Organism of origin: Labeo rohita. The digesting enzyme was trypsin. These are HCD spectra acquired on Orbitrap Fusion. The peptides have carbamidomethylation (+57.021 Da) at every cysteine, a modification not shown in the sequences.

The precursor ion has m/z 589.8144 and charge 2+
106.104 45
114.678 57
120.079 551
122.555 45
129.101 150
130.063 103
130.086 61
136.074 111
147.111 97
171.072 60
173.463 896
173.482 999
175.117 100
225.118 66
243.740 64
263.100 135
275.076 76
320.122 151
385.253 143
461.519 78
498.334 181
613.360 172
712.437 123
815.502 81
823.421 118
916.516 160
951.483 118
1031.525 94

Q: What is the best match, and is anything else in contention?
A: FDGFVDLPLR
P(correct): 0.99

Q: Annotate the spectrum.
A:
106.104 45 ?
114.678 57 ?
120.079 551 imm F
122.555 45 ?
129.101 150 ?
130.063 103 ?
130.086 61 ?
136.074 111 ?
147.111 97 ?
171.072 60 ?
173.463 896 ?
173.482 999 ?
175.117 100 y1
225.118 66 ?
243.740 64 ?
263.100 135 b2
275.076 76 ?
320.122 151 b3
385.253 143 y3
461.519 78 ?
498.334 181 y4
613.360 172 y5
712.437 123 y6
815.502 81 ?
823.421 118 ?
916.516 160 y8
951.483 118 ?
1031.525 94 ?